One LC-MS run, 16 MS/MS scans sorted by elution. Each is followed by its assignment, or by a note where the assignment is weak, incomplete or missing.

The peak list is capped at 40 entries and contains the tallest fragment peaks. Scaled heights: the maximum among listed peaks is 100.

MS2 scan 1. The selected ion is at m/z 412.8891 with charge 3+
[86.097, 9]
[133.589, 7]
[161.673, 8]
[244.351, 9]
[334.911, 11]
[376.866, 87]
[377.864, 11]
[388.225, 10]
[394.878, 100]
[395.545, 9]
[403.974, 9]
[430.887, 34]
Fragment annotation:
* 86.097 = Imm-L/I
* 388.225 = y6(2+)
Peptide call: TEVMLLNPYR selected as M+1 [tentative, 45%]

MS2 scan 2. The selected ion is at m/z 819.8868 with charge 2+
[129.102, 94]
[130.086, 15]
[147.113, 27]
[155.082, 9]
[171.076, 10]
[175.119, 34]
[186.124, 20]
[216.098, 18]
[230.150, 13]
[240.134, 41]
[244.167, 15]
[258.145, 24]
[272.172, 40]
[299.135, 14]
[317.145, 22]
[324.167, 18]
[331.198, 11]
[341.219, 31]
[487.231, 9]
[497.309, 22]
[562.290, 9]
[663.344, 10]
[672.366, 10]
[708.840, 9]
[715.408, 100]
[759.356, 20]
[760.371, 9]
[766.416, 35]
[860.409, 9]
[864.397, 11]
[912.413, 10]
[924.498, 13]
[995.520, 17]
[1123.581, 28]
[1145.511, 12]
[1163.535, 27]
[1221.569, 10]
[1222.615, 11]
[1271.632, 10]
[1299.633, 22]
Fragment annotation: none
Peptide call: unassigned

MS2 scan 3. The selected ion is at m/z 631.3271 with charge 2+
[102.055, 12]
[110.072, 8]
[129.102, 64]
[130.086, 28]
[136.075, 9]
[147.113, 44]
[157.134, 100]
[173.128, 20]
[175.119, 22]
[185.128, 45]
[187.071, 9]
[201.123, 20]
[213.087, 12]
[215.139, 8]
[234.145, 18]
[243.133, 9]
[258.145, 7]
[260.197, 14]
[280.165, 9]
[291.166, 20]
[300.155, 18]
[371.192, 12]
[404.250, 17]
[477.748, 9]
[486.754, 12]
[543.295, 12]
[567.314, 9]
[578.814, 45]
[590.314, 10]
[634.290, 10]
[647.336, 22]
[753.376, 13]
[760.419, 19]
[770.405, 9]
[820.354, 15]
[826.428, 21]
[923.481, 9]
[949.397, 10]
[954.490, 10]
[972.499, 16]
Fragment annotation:
* 102.055 = Imm-E
* 129.102 = y1-18
* 130.086 = y1-17
* 147.113 = y1
* 234.145 = y2
* 258.145 = internal LGS
* 291.166 = y3
* 300.155 = internal GEL
* 371.192 = b3
* 404.250 = y4
* 590.314 = y6
* 647.336 = y7
* 760.419 = y8
Peptide call: (cam)-AIEMLGGELGSK [tentative, 45%] / AIE(cam)MLGGELGSK [speculative, 25%]
Same sequence; the site is what is uncertain.

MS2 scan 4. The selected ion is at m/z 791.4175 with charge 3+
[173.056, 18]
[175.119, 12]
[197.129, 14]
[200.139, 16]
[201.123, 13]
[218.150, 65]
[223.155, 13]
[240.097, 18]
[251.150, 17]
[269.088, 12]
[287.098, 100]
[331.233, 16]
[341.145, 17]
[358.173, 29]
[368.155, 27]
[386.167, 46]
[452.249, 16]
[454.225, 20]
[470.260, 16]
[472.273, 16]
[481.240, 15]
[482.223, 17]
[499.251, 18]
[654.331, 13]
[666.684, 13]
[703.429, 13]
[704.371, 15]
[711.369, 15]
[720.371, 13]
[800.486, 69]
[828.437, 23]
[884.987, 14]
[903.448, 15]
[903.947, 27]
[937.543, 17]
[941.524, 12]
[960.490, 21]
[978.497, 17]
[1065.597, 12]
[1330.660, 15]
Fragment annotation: none
Peptide call: unidentified

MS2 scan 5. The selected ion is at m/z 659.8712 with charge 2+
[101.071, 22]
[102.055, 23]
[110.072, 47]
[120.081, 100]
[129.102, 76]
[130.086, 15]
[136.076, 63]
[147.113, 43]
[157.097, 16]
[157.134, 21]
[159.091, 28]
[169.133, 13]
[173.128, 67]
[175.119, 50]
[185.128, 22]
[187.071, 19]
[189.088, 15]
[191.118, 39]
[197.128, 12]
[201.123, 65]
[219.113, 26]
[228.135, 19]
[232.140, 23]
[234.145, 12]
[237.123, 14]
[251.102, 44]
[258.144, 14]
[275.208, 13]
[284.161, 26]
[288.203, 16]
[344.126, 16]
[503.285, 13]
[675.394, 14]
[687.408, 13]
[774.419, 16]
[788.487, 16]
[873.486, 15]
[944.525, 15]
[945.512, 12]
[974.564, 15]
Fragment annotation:
* 173.128 = a2
* 175.119 = y1
* 201.123 = b2
* 232.140 = y2
* 284.161 = b3-18
* 945.512 = y8
Peptide call: TVTASIKPKC(cam)GR selected as M+1 [tentative, 40%] / TRKASAQASLASK [speculative, 15%]
The evidence is split between these peptides.

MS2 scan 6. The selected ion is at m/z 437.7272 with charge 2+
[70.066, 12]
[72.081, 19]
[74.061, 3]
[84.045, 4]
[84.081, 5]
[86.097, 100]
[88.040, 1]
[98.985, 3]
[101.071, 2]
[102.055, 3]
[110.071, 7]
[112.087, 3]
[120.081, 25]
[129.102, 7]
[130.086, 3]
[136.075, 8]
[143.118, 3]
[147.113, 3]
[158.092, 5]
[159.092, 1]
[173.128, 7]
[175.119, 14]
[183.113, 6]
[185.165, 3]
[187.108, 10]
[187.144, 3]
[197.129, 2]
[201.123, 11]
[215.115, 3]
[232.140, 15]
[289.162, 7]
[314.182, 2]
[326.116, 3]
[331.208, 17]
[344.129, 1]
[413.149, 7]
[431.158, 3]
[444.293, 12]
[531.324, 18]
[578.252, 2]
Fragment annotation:
* 72.081 = Imm-V
* 86.097 = Imm-L/I
* 112.087 = Imm-R-17
* 158.092 = y1-17
* 173.128 = internal SL-28
* 175.119 = y1
* 183.113 = internal SL-18
* 201.123 = internal SL
* 215.115 = y2-17
* 232.140 = y2
* 314.182 = y3-17
* 326.116 = b3-18
* 331.208 = y3
* 344.129 = b3
* 413.149 = b4-18
* 431.158 = b4
* 444.293 = y4
* 531.324 = y5
Peptide call: C(pyrocam)SLSLVGR [fair, 70%]

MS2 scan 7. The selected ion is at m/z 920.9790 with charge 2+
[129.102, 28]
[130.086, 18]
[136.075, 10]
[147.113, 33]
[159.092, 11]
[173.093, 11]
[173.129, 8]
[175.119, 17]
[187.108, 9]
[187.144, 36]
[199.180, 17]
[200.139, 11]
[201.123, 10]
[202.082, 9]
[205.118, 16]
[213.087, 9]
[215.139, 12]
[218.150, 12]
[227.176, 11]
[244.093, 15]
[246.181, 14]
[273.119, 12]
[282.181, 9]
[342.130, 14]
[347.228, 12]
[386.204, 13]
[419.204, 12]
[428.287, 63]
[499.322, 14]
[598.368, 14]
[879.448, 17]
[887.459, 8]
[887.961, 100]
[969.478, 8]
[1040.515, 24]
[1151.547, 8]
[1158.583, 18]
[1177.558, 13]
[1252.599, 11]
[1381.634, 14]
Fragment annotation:
* 129.102 = y1-18
* 130.086 = y1-17
* 147.113 = y1
* 187.108 = b2
* 246.181 = y2
* 282.181 = b3-18
* 342.130 = internal PDE
* 347.228 = y3
* 969.478 = b8
* 1040.515 = b9
* 1252.599 = b11
* 1381.634 = b12
Peptide call: VSLDVNH(cam)FAPDELTVK [fair, 70%]

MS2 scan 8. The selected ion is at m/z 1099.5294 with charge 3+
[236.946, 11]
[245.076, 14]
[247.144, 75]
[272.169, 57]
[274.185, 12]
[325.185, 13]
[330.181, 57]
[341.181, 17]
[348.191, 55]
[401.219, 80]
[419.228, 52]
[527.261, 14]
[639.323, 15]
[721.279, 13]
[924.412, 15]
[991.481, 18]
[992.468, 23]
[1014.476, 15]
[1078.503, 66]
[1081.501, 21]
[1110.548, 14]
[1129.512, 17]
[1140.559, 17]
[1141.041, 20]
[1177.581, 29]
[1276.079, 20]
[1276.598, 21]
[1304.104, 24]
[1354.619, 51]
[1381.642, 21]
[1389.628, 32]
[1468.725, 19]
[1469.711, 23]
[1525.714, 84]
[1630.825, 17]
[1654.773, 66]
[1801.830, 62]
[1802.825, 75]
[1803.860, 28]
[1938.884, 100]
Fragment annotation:
* 247.144 = b2
* 274.185 = y2
* 330.181 = b3-18
* 348.191 = b3
* 401.219 = b4-18
* 419.228 = b4
* 991.481 = y8
* 1078.503 = y9
* 1141.041 = y19(2+)
* 1177.581 = y10
* 1304.104 = y23(2+)
* 1354.619 = b25(2+)
* 1381.642 = y25-17(2+)
* 1468.725 = y12
* 1525.714 = y13
* 1654.773 = y14
* 1801.830 = y15
* 1802.825 = y15 13C
* 1938.884 = y16
Peptide call: FVTAVATGGPDN(deam)QVHFEGYQVSNQC(cam)MALVR [tentative, 60%] / FVTAVATGGPDNQVHFEGYQVSNQC(cam)MALVR selected as M+1 [speculative, 25%] / FVTAVATGGPDNQ(deam)VHFEGYQVSNQC(cam)MALVR [speculative, 5%]

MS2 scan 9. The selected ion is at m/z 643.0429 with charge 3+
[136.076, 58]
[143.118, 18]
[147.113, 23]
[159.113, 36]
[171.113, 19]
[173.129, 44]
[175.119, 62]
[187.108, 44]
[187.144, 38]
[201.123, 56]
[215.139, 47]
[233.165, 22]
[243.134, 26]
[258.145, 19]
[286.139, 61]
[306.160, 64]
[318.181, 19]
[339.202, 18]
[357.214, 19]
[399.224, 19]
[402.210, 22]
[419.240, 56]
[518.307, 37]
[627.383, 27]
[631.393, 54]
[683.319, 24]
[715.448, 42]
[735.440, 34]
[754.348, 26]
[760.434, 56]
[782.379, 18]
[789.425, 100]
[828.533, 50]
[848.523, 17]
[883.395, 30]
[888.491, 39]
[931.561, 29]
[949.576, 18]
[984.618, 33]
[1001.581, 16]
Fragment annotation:
* 175.119 = y1
* 402.210 = y3-17
* 419.240 = y3
* 518.307 = y4
* 631.393 = y5
* 760.434 = y6
Peptide call: (cam)-VLTMAPGLITLEIVPFR [speculative, 35%]

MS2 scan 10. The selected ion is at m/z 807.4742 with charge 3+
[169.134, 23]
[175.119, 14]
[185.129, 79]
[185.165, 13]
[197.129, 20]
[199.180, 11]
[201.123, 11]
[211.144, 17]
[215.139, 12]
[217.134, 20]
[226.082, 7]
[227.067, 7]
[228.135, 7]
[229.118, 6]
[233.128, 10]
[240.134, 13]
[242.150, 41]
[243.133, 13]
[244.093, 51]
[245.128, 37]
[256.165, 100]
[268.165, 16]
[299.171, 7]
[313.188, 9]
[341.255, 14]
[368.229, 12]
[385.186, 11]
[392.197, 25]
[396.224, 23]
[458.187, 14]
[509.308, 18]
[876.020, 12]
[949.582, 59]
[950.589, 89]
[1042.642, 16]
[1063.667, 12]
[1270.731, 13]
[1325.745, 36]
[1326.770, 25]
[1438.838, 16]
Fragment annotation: none
Peptide call: no confident match

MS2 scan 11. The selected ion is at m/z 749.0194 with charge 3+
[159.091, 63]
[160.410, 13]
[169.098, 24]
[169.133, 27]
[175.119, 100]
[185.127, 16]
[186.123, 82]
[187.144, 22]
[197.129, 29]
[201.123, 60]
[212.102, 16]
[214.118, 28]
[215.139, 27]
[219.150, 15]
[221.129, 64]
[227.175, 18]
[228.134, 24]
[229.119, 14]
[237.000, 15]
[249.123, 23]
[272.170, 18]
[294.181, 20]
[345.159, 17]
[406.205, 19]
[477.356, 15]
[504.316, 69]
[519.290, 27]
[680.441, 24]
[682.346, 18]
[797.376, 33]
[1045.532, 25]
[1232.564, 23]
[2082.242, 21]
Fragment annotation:
* 175.119 = y1
* 186.123 = a2
* 214.118 = b2
* 345.159 = b3
* 406.205 = y4
* 519.290 = y5
* 682.346 = y6
* 797.376 = y7
Peptide call: NVMFVFFQGETFDYIGSSR selected as M+1 [good, 90%]
Calculated monoisotopic mass: 2243.0357 Da
Explained intensity: 32%
Cleavages seen: 7 of 18
Order not shown by the fragments: N1-V2, F4-F12, G16-S18

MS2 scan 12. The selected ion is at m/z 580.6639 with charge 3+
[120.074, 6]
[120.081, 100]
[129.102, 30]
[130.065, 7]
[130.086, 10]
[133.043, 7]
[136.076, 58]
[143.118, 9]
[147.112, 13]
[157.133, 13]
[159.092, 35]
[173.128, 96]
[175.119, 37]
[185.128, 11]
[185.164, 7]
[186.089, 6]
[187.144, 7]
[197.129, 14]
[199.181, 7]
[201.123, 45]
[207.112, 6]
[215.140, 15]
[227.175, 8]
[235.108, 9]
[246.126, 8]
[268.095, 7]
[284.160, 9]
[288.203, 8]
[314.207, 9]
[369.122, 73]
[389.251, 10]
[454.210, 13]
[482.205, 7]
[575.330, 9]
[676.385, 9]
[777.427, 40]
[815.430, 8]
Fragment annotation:
* 136.076 = Imm-Y
* 157.133 = internal IA-28
* 159.092 = Imm-W
* 173.128 = a2
* 175.119 = y1
* 185.128 = internal IA
* 187.144 = internal LT-28
* 197.129 = internal LT-18
* 199.181 = internal LI-28
* 201.123 = b2
* 207.112 = internal AY-28
* 215.140 = internal LT
* 227.175 = internal LI
* 235.108 = internal AY
* 288.203 = y2
* 314.207 = b3
* 389.251 = y3
* 575.330 = y4
* 676.385 = y5
* 777.427 = y6
Peptide call: SLIAYLTTVTTWTIR selected as M+1 [firm, 99%]
Calculated monoisotopic mass: 1737.9665 Da
Explained intensity: 58%
Cleavages seen: 8 of 14
Order not shown by the fragments: S1-L2, A4-V9

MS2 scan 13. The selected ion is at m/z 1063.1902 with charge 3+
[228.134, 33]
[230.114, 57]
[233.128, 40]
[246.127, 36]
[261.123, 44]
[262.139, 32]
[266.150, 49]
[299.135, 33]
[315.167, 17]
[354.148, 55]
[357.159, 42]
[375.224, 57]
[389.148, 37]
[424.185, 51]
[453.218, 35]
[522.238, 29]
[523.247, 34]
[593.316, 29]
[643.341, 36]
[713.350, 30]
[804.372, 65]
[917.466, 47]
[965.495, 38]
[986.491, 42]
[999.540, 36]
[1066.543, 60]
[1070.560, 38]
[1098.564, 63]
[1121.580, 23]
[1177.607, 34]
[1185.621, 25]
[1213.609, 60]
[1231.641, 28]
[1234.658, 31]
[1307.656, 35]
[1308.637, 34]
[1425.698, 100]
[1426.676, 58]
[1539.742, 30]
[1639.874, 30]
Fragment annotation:
* 230.114 = b2
* 262.139 = y2
* 299.135 = b3-18
* 315.167 = internal SIN
* 375.224 = y3
* 643.341 = b6
* 713.350 = y12(2+)
* 965.495 = y8
* 986.491 = y26(3+)
* 999.540 = b10
* 1066.543 = y9
* 1185.621 = b11
* 1213.609 = y10
* 1425.698 = y12
* 1539.742 = y13
Peptide call: TQSINVLSGVWVAYENPDFTGEQYILDK selected as M+1 [fair, 75%] / TQSINVLSGVWVAYEN(deam)PDFTGEQYILDK [speculative, 15%]
A deamidated peptide is hard to tell from a heavier isotope of the unmodified one.

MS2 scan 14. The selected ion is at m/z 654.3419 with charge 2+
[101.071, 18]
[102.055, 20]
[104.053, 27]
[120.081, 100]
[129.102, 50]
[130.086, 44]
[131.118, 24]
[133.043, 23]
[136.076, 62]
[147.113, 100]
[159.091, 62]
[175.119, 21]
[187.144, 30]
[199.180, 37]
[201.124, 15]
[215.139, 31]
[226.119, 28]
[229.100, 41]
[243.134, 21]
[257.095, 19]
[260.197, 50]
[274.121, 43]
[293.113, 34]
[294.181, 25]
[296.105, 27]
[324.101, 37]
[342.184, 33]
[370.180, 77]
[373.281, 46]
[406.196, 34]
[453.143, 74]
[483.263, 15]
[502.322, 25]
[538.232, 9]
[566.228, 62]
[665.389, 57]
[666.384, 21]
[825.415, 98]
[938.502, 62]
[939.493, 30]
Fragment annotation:
* 102.055 = Imm-E
* 129.102 = y1-18
* 130.086 = y1-17
* 133.043 = Imm-C(cam)
* 136.076 = Imm-Y
* 147.113 = y1
* 215.139 = internal EL-28
* 229.100 = a2
* 243.134 = internal EL
* 257.095 = b2
* 260.197 = y2
* 274.121 = internal LC(cam)
* 293.113 = internal YE
* 296.105 = internal C(cam)Y-28
* 324.101 = internal C(cam)Y
* 342.184 = a3
* 370.180 = b3
* 373.281 = y3
* 406.196 = internal YEL
* 453.143 = internal C(cam)YE
* 483.263 = b4
* 502.322 = y4
* 566.228 = internal LC(cam)YE
* 665.389 = y5
* 825.415 = y6
* 938.502 = y7
Peptide call: C(pyrocam)LILC(cam)YELLK [fair, 75%]

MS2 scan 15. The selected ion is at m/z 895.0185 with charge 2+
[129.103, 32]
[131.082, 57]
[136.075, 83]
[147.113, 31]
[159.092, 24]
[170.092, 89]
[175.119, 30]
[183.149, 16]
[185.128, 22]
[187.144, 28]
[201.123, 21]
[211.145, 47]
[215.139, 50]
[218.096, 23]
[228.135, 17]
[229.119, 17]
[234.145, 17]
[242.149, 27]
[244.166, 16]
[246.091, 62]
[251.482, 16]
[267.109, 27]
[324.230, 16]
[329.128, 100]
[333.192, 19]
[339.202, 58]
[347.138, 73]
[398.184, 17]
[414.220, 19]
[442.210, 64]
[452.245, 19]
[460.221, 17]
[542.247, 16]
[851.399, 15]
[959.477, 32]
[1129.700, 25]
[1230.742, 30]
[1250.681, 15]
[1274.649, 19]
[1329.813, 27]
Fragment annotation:
* 129.103 = y1-18
* 147.113 = y1
* 218.096 = a2
* 234.145 = y2
* 246.091 = b2
* 329.128 = b3-18
* 339.202 = internal PLQ
* 347.138 = b3
* 442.210 = b4-18
* 452.245 = y4
* 460.221 = b4
* 1129.700 = y10
* 1230.742 = y11
* 1329.813 = y12
Peptide call: (cam)-GMTLVTPLQLLLFASK [fair, 70%]

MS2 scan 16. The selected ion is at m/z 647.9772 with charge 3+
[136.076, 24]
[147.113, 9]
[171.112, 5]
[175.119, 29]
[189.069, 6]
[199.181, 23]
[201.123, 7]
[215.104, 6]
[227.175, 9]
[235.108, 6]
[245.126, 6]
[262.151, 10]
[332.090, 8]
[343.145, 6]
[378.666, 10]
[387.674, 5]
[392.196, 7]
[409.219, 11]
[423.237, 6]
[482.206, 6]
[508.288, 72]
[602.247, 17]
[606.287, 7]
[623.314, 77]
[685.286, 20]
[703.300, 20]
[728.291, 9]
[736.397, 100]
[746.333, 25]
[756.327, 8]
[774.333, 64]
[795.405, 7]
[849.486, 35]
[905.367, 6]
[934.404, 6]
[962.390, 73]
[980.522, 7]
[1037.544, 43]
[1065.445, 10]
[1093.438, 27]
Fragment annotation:
* 175.119 = y1
* 189.069 = internal MG
* 199.181 = internal II-28
* 215.104 = internal DV
* 227.175 = internal II
* 235.108 = internal FS
* 245.126 = y2-17
* 262.151 = y2
* 392.196 = y3-17
* 409.219 = y3
* 508.288 = y4
* 602.247 = b5
* 606.287 = y5-17
* 623.314 = y5
* 685.286 = b6-18
* 703.300 = b6
* 736.397 = y6
* 746.333 = a7
* 756.327 = b7-18
* 774.333 = b7
* 849.486 = y7
* 905.367 = b8
* 934.404 = a9
* 962.390 = b9
* 980.522 = y8
* 1037.544 = y9
* 1065.445 = a10
* 1093.438 = b10
Peptide call: M(ox)TELE(-h2o)TAMGMIIDVFSR [speculative, 30%] / M(ox)TE(-h2o)LETAMGMIIDVFSR [speculative, 30%] / M(ox)T(-h2o)ELETAMGMIIDVFSR [speculative, 20%] / M(ox)TELET(-h2o)AMGMIIDVFSR [speculative, 5%]
Same sequence; the site is what is uncertain.

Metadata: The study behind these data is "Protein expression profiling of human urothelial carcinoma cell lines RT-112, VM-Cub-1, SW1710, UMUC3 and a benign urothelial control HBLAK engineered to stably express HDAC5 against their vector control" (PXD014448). The analysed material came from Homo sapiens. Cells lysed in urea/thiourea/CHAPS buffer, proteins stacked in acrylamide gel, in-gel trypsin digestion; label-free LC-MS on Ultimate 3000 RSLC with 2 h gradient and Q Exactive Plus, data-dependent top10; MaxQuant LFQ. The sample: strain: RT-112; material: cultured cells; genotype: empty vector control; health: urothelial carcinoma; medium: DMEM GlutaMAX with 10% fetal calf serum. Enzyme: trypsin. Fragmentation by HCD.